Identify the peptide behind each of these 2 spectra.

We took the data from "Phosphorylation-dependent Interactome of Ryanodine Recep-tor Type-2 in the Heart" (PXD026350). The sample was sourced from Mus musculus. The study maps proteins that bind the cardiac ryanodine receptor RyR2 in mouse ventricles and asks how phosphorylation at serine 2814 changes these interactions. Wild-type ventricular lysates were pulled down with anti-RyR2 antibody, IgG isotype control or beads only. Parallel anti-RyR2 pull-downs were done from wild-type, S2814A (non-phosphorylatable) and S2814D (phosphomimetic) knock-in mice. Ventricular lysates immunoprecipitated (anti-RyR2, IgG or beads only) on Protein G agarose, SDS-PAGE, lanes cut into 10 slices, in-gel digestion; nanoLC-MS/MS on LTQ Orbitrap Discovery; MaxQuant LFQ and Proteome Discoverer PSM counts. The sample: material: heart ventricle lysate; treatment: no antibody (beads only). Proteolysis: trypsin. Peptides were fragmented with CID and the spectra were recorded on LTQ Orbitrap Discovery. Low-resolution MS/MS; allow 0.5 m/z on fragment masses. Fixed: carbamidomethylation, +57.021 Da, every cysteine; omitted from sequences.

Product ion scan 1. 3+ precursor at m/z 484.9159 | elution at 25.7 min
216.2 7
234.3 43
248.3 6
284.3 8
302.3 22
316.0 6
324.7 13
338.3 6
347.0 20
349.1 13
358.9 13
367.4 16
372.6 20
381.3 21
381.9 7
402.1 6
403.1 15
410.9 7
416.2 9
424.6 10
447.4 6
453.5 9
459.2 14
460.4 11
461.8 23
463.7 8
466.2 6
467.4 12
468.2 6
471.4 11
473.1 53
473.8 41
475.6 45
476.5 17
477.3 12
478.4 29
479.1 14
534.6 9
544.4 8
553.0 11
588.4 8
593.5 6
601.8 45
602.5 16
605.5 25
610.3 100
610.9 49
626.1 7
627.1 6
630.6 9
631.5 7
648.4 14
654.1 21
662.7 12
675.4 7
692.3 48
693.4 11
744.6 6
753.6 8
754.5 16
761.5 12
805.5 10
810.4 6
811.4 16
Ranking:
- KKEFDISQQN[Deamidated]SK - 98%
Precursor mass error: +0.2 ppm; Species: Mus musculus; Residues the ladder does not order: K1-E3, F4-D5, S11-K12
Fragment assignments:
216.2 7 y2-H2O
234.3 43 y2
248.3 6 n/a
284.3 8 n/a
302.3 22 n/a
316.0 6 n/a
324.7 13 b5++
338.3 6 n/a
347.0 20 y6++
349.1 13 y3
358.9 13 n/a
367.4 16 n/a
372.6 20 n/a
381.3 21 b6++
381.9 7 n/a
402.1 6 n/a
403.1 15 n/a
410.9 7 n/a
416.2 9 n/a
424.6 10 n/a
447.4 6 n/a
453.5 9 n/a
459.2 14 n/a
460.4 11 n/a
461.8 23 n/a
463.7 8 n/a
466.2 6 n/a
467.4 12 n/a
468.2 6 n/a
471.4 11 n/a
473.1 53 n/a
473.8 41 n/a
475.6 45 n/a
476.5 17 n/a
477.3 12 n/a
478.4 29 n/a
479.1 14 parent-H2O+++
534.6 9 y9++
544.4 8 n/a
553.0 11 b9++
588.4 8 y5-NH3
593.5 6 n/a
601.8 45 n/a
602.5 16 n/a
605.5 25 y5
610.3 100 b10++
610.9 49 n/a
626.1 7 n/a
627.1 6 n/a
630.6 9 n/a
631.5 7 n/a
648.4 14 b5
654.1 21 b11++ or y11-H2O++
662.7 12 n/a
675.4 7 y6-NH3
692.3 48 y6
693.4 11 y6 isotope
744.6 6 n/a
753.6 8 n/a
754.5 16 n/a
761.5 12 b6
805.5 10 y7
810.4 6 n/a
811.4 16 n/a

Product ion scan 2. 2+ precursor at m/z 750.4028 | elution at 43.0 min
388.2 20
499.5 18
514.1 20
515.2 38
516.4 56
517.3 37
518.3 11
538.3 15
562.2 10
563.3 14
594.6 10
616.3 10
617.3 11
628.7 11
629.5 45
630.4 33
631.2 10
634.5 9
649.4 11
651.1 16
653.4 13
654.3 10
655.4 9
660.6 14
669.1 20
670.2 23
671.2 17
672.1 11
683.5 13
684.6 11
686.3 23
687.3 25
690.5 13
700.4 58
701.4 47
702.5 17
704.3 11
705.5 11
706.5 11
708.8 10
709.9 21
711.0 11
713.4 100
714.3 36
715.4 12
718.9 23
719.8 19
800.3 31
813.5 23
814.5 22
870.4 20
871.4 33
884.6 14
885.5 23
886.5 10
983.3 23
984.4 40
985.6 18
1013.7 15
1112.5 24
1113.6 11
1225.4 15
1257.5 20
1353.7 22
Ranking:
- IEDEQ[Deamidated]ALALQLQK - 95%
Precursor mass error: +2.1 ppm; Species: Mus musculus; Residues the ladder does not order: I1-E2, D3-E4
Fragment assignments:
388.2 20 y3
499.5 18 n/a
514.1 20 n/a
515.2 38 n/a
516.4 56 y4
517.3 37 n/a
518.3 11 n/a
538.3 15 n/a
562.2 10 n/a
563.3 14 n/a
594.6 10 n/a
616.3 10 b5
617.3 11 n/a
628.7 11 n/a
629.5 45 y5
630.4 33 n/a
631.2 10 n/a
634.5 9 n/a
649.4 11 n/a
651.1 16 n/a
653.4 13 n/a
654.3 10 n/a
655.4 9 n/a
660.6 14 n/a
669.1 20 n/a
670.2 23 b6-NH3
671.2 17 n/a
672.1 11 n/a
683.5 13 n/a
684.6 11 n/a
686.3 23 n/a
687.3 25 b6
690.5 13 n/a
700.4 58 y6
701.4 47 n/a
702.5 17 n/a
704.3 11 n/a
705.5 11 n/a
706.5 11 n/a
708.8 10 n/a
709.9 21 n/a
711.0 11 n/a
713.4 100 n/a
714.3 36 n/a
715.4 12 n/a
718.9 23 n/a
719.8 19 n/a
800.3 31 b7
813.5 23 y7
814.5 22 n/a
870.4 20 n/a
871.4 33 b8
884.6 14 y8
885.5 23 n/a
886.5 10 n/a
983.3 23 n/a
984.4 40 b9
985.6 18 n/a
1013.7 15 y9
1112.5 24 b10
1113.6 11 b10 isotope
1225.4 15 b11
1257.5 20 y11
1353.7 22 b12